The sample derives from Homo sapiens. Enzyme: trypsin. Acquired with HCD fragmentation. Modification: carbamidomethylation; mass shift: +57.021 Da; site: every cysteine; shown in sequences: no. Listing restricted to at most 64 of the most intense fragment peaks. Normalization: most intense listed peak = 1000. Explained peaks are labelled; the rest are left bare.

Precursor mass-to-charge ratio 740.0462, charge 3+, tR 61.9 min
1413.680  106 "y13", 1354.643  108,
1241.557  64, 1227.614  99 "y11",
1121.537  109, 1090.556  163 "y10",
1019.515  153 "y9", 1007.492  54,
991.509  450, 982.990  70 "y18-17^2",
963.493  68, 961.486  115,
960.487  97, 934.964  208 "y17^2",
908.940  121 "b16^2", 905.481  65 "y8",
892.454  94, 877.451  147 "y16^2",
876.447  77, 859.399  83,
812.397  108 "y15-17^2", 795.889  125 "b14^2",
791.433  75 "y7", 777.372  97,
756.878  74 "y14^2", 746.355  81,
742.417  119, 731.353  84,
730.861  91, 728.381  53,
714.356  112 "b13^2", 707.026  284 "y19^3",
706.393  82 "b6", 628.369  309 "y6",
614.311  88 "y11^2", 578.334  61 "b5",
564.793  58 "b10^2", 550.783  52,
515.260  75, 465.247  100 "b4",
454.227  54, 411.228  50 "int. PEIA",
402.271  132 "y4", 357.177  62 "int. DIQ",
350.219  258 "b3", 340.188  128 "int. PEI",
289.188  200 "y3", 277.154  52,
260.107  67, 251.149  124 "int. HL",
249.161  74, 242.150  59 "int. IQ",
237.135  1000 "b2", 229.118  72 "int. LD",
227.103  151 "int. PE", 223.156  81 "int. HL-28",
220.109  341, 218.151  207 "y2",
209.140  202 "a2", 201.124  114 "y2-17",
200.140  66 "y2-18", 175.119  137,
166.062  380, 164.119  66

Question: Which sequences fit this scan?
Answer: VHLDIQVGEHANNYPEIAAK [very high, 99%]